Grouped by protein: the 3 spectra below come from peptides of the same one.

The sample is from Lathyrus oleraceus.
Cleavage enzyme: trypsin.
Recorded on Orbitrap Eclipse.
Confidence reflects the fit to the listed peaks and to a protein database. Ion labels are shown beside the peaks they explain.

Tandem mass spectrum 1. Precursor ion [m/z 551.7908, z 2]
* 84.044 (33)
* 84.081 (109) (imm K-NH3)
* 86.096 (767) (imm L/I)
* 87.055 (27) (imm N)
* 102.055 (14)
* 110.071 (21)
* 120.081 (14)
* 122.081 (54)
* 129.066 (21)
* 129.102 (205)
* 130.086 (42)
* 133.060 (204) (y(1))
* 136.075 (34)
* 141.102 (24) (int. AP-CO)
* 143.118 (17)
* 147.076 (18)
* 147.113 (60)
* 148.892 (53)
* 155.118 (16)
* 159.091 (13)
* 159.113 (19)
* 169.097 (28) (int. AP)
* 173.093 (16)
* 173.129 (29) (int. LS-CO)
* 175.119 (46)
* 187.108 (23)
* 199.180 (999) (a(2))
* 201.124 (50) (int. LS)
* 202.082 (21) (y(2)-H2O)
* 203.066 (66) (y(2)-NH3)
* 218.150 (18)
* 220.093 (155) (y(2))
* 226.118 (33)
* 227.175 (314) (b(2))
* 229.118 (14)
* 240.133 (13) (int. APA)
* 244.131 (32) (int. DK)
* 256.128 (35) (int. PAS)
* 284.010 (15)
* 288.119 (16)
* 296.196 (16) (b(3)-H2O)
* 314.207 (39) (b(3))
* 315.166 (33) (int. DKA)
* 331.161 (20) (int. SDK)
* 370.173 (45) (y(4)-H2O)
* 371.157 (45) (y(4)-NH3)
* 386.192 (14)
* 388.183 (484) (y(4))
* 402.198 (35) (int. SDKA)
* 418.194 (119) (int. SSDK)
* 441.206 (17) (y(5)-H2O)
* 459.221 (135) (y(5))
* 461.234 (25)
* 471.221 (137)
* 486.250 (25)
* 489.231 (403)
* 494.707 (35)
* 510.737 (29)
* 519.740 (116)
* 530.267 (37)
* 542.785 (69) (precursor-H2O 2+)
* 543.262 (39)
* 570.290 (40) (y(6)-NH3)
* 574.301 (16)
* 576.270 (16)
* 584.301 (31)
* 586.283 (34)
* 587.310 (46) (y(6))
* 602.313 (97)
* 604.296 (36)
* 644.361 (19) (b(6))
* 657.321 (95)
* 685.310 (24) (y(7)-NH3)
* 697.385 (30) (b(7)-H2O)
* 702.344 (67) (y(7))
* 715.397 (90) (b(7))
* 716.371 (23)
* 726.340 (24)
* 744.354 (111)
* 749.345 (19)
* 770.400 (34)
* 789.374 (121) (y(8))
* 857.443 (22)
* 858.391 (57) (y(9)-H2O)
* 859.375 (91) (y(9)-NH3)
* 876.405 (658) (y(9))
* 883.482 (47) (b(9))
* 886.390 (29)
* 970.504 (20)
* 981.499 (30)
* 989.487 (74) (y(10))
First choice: ILSSDKAPASN [0.99]

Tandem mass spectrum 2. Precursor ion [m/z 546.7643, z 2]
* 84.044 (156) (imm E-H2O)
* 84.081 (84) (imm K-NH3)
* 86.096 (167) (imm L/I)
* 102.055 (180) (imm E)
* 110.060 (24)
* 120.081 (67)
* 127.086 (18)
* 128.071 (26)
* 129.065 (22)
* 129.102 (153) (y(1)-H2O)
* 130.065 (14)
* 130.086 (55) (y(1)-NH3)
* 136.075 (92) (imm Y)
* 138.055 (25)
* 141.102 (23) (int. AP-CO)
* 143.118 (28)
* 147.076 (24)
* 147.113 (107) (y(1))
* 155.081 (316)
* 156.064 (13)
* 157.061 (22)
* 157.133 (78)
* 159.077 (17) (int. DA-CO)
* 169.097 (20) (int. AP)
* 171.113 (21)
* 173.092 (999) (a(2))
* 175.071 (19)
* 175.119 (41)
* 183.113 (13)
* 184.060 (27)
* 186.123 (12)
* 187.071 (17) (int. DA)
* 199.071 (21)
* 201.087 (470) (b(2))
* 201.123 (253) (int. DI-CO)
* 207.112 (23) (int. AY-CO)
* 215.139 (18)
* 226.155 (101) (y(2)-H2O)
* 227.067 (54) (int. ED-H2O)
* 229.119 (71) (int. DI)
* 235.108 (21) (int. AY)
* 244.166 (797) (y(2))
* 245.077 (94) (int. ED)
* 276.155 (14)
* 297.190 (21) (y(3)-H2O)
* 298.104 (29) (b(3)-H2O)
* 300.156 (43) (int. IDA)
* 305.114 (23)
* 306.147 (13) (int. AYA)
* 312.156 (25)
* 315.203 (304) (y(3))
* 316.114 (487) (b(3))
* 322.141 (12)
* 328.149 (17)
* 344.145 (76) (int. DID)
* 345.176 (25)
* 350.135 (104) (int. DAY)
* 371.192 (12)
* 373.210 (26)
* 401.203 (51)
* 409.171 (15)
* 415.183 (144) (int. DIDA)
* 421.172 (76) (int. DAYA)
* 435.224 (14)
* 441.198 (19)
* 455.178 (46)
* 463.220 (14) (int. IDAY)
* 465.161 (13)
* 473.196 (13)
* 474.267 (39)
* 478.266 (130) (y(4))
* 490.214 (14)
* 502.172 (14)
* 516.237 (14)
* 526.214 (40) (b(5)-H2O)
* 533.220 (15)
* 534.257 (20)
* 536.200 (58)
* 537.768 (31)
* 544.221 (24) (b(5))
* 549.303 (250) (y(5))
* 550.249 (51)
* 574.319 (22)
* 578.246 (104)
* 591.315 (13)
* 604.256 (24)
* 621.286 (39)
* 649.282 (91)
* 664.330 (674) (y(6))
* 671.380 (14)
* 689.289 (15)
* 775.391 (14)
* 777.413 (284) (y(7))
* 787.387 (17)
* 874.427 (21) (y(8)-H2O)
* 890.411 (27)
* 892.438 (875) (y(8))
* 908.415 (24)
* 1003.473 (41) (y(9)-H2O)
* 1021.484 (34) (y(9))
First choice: AEDIDAYAPK [0.99]

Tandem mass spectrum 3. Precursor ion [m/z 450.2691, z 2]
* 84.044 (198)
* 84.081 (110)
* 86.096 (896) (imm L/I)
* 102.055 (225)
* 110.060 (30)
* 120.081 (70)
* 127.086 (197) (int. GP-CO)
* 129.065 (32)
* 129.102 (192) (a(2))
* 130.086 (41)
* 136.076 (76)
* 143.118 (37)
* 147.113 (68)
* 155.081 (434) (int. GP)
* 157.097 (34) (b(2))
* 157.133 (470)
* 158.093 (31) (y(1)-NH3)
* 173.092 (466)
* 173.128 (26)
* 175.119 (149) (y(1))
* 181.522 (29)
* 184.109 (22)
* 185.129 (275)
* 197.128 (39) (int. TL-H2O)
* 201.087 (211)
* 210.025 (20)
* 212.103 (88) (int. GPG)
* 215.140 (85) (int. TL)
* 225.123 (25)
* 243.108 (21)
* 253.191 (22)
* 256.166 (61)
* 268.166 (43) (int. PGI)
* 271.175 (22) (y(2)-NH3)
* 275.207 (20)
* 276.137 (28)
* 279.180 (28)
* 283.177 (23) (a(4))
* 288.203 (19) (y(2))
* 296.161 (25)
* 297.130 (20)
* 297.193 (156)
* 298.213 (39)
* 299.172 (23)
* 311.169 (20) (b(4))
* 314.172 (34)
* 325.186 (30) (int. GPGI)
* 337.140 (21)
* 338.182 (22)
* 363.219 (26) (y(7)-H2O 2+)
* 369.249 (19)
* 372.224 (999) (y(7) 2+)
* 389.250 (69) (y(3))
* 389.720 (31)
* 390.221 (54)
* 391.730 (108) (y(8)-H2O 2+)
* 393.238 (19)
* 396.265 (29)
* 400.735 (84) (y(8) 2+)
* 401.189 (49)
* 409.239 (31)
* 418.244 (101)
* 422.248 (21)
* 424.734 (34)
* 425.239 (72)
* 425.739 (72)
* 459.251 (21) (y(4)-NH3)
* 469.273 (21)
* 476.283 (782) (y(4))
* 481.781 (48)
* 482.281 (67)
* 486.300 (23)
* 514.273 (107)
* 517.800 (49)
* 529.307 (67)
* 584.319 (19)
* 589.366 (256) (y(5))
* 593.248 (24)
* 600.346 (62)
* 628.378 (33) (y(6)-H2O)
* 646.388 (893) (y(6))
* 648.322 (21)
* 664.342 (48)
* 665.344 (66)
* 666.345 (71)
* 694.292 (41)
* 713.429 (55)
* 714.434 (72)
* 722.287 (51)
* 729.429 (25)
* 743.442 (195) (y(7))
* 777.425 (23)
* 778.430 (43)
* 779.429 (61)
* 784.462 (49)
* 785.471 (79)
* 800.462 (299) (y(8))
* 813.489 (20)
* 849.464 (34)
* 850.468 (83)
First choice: VGPGISTLR [0.99]

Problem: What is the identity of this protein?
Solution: Myb-like domain-containing protein (KIW84_054049, A0A9D5AGZ2, Pisum sativum).

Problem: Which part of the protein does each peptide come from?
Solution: AEDIDAYAPK (355-364), VGPGISTLR (657-665), ILSSDKAPASN (857-867).

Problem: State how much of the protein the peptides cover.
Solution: They cover 3% of the protein, 30 of its 867 residues.